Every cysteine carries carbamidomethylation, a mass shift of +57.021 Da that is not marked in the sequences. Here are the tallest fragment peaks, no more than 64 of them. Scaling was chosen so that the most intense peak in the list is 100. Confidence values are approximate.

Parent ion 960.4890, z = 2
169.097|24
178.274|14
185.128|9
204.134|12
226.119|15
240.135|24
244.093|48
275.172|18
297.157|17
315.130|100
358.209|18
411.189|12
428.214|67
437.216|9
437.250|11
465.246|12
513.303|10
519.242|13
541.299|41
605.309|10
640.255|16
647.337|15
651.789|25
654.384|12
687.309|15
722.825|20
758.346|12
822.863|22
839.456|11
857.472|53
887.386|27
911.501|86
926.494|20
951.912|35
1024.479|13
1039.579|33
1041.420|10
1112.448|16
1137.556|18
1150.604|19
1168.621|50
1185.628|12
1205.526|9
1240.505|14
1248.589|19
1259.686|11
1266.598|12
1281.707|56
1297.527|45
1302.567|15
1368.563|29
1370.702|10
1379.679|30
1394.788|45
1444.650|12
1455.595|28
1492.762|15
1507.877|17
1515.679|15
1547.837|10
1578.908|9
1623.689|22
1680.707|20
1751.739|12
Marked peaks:
y2 +GK: 204.13
y3 +A: 275.17
y5 +ED: 519.24
y6 +K: 647.34
y8 +PL: 857.47
y9 +S[+79.9663]: 1024.48
y10 +L: 1137.56
y11 +E: 1266.60
y12 +I: 1379.68
y13 +L: 1492.76
b2 +NE: 244.09
b3 +A: 315.13
b4 +L: 428.21
b5 +L: 541.30
b6 +I: 654.38
y8-18: 839.46
y9-98: 926.49
y10-98: 1039.58
y11-98: 1168.62
y11-18: 1248.59
y12-98: 1281.71
y13-98: 1394.79
y14-98: 1507.88
y15-98: 1578.91
b4-17: 411.19
b14-98: 1547.84
a5: 513.30
precursor-98^2: 911.50
internal AL: 185.13
Best match: NEALLIELS[+79.9663]PLKEDAGK
Assignment confidence: very high, 99%
Alternatives: nothing close
Modifications: phosphorylation on S9
Elemental formula: C81H139N20O31P
Calculated mass: 1918.9653 Da
Mass error: -1.0 ppm
Matched intensity: 58%
Observed mass: 1918.963 Da

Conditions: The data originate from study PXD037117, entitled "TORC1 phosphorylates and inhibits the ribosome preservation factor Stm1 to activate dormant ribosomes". The study's record names Saccharomyces cerevisiae and Homo sapiens. The sample: extract: phosphopeptides (Fe(III)-IMAC enrichment). Spectra were acquired on Orbitrap Fusion Lumos.